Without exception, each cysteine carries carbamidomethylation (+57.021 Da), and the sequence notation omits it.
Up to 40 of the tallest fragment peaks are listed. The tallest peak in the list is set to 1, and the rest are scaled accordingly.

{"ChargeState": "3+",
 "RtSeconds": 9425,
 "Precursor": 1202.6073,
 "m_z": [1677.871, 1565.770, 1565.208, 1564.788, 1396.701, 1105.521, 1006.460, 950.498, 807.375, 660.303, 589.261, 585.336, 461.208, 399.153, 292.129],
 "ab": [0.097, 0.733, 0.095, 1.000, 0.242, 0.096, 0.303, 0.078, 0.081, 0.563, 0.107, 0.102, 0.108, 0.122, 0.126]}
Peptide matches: {"[Gln->pyro-Glu]-QSVYQAFQAVVNPGDEVLLPAPYWTTYPEAIR": 0.90}
Elemental formula: C169H245N39O49 | Theoretical neutral mass: 3604.7878 Da | Bond coverage: 11 of 31 | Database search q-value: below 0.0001
Labelled peaks: 292.13 [int YQ]; 399.15 [int PGDE]; 461.21 [b4]; 585.34 [y5]; 589.26 [b5]; 660.30 [b6]; 807.38 [b7]; 950.50 [y8]; 1006.46 [b9]; 1105.52 [b10]; 1396.70 [y11]; 1564.79 [y13]; 1677.87 [y14]

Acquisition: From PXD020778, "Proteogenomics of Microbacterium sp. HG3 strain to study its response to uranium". This sample is of Microbacterium sp. origin. The peptides come from proteins digested with trypsin. The spectra were recorded on Q Exactive HF.